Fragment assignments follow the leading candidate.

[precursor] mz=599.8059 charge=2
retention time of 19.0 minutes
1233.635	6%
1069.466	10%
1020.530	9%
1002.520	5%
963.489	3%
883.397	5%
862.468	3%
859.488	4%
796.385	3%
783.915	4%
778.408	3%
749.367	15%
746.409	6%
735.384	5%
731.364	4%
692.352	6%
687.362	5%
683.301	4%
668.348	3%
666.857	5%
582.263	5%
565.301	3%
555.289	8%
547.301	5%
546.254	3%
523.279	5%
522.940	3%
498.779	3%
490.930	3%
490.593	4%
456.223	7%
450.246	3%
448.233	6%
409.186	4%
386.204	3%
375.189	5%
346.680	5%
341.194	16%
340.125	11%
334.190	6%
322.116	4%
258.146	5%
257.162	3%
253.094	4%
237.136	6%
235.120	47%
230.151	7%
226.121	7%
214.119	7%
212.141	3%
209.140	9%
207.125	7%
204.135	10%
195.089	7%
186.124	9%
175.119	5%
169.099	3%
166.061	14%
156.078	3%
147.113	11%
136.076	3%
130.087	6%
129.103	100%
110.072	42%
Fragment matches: 110.072 = imm(H) | 129.103 = y(1)-18 | 130.087 = y(1)-17 | 147.113 = y(1) | 257.162 = y(2)-18 | 258.146 = y(2)-17 | 322.116 = b(3)-18 | 340.125 = b(3) | 386.204 = y(3)-17 | 498.779 = y(8)(2+) | 683.301 = b(6) | 746.409 = y(6) | 796.385 = b(7) | 859.488 = y(7)
Peptide: SDHLTELQQK
Posterior probability: 0.99
Monoisotopic mass: 1197.5990 Da | Precursor mass error: -1.4 ppm | Share of listed intensity explained: 38% | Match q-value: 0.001

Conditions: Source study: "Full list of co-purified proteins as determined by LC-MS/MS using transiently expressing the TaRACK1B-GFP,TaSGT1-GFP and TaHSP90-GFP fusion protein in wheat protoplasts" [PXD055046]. The material is from Triticum aestivum. Protoplasts harvested 16 h after transfection, lysed, immunoprecipitated on beads, glycine elution; SDS lysis, overnight trypsin digestion, C18 desalting; nanoLC (Easy nLC) Q Exactive LC-MS/MS, data-dependent acquisition. Sample details: material: protoplasts; genotype: transient expression of TaSGT1-GFP; treatment: bait TaSGT1-GFP; time: 16 h after transfection; extract: immunoprecipitation eluate. The digestion used trypsin. Fragmentation was done with HCD.